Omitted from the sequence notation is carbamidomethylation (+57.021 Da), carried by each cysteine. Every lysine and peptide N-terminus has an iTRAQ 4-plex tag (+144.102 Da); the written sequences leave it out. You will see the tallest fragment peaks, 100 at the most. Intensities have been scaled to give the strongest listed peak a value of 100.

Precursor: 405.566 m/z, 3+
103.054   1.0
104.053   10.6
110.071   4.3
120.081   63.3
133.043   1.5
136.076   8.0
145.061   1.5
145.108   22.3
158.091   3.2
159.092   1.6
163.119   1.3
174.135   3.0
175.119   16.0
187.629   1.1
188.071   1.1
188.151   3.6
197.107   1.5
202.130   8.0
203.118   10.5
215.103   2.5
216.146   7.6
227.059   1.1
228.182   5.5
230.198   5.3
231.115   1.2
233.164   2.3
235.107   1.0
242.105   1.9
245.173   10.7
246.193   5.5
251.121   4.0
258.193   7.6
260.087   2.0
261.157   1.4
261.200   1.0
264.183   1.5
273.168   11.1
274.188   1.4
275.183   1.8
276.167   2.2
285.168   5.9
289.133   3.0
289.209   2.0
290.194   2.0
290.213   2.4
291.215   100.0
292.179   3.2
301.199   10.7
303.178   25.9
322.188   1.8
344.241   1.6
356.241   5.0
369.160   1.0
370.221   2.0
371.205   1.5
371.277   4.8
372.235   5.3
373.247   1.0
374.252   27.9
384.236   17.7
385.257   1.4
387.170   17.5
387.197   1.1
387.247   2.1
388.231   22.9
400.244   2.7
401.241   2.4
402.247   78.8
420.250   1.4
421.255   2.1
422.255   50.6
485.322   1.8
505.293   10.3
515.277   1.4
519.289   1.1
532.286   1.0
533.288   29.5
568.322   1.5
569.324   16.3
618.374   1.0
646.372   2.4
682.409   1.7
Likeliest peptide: ASVMLFMK
ID confidence: 99%
Chemical formula: C50[13C]6H95N11[15N]2O12S2
Monoisotopic mass: 1213.6807 Da
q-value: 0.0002
Protein: Glutaredoxin-3 (Glrx3, Q9CQM9)
Protein's organism: Mus musculus
Peak assignments: y1 at 291.215 | b3 at 402.247 | Imm-F at 120.081 | y2 at 422.255 | b4 at 533.288 | a3 at 374.252 | b2 at 303.178 | whole tag at 145.108 | b3-18 at 384.236 | y3 at 569.324 | Imm-M at 104.053 | y2-17^2 at 203.118 | a4 at 505.293 | b1 at 216.146 | y3^2 at 285.168 | a1 at 188.151 | b5 at 646.372 | a2 at 275.183 | y4 at 682.409 | b4-18 at 515.277 | y1-17 at 274.188 | internal VM at 231.115 | a5 at 618.374

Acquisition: The sample originates from Mus musculus. Conditions of this sample: material: sperm; itraq mix: Cmtm4 knockout and wild type. Proteolysis: trypsin. Mass spectrometer used: Q Exactive.